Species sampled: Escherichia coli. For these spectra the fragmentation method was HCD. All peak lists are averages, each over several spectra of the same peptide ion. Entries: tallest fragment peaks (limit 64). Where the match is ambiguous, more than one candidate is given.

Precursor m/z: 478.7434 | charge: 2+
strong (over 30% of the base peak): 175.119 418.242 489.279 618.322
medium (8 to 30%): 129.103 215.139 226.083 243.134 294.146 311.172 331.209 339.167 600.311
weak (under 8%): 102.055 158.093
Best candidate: Q[Gln->pyro-Glu]NLEASGVR
Est. probability: 99%
PTMs: cyclisation to pyroglutamate on Q1 | Elemental formula: C39H65N13O15 | Theoretical neutral mass: 955.4723 Da | Share of listed intensity explained: 90% | Backbone bonds with an ion: 6 of 8 | Protein's organism: Escherichia coli | Residues the ladder does not order: Q1-N2, G7-V8
Assignments: y1 (175.119), y3 (331.209), y4 (418.242), y5 (489.279), y6 (618.322), b2 (226.083), b3 (339.167), y1-NH3 (158.093), y6-H2O (600.311), a3 (311.172), int LE-CO (215.139), int LE (243.134), imm(E) (102.055)